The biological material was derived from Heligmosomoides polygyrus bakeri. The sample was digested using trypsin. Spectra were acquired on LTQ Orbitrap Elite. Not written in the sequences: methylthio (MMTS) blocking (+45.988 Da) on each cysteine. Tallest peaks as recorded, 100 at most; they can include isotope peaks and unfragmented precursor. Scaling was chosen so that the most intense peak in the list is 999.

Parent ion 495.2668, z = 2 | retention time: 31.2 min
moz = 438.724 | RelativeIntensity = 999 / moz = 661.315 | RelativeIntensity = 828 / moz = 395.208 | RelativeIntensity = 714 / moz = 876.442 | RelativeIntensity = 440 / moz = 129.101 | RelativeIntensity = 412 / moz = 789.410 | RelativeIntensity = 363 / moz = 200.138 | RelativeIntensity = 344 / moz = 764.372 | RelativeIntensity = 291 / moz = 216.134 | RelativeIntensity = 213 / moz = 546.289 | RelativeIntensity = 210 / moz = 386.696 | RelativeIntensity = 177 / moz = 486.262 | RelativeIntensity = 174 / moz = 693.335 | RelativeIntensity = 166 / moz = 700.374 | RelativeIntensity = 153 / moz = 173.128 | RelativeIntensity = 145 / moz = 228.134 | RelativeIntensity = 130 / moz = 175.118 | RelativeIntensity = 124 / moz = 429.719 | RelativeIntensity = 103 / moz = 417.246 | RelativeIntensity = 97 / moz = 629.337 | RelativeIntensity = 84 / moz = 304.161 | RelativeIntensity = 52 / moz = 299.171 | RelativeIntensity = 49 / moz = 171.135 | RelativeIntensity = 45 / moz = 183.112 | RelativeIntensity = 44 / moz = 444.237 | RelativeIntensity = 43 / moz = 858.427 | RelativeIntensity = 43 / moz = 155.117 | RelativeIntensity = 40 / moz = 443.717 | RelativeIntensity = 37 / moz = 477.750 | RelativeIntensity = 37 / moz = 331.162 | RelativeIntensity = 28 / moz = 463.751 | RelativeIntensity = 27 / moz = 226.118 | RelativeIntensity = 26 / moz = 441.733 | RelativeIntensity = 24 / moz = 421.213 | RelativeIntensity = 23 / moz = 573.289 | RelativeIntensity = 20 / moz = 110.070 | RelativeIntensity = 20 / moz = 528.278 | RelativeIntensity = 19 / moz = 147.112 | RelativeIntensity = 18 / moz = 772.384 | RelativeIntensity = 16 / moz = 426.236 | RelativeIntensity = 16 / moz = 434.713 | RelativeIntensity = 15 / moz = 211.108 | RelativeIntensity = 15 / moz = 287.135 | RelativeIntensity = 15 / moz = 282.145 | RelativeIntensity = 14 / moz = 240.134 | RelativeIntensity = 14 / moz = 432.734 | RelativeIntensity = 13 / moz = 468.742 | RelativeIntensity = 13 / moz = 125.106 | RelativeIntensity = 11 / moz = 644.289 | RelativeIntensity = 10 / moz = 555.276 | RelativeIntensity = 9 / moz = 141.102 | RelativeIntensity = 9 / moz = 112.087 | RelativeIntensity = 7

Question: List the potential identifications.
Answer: LSKDEIER
Conf.: 0.99
Other candidates: none in contention

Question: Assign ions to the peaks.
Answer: 438.724: y7++; 661.315: y5+; 395.208: y6++; 876.442: y7+; 789.410: y6+; 216.134: SK internal; 546.289: y4+; 386.696: y6-NH3++; 486.262: precursor-H2O++; 173.128: a2+; 175.118: y1+; 429.719: y7-H2O++; 417.246: y3+; 304.161: y2+; 183.112: b2-H2O+; 858.427: y7-H2O+; 331.162: y5++; 573.289: b5+; 528.278: y4-H2O+; 772.384: y6-NH3+; 426.236: b4-H2O+; 287.135: y2-NH3+; 644.289: y5-NH3+; 555.276: b5-H2O+; 112.087: imm(R-NH3)

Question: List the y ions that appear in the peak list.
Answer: y1, y2, y3, y4, y5, y6 and y7.

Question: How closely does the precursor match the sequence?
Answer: We calculate m/z 495.2667, so the error is +0.1 ppm.

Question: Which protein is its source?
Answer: Heat shock protein 70 (HPBE_LOCUS9589, A0A183FPM9), residues 511 to 518 (shared; other genes: 1).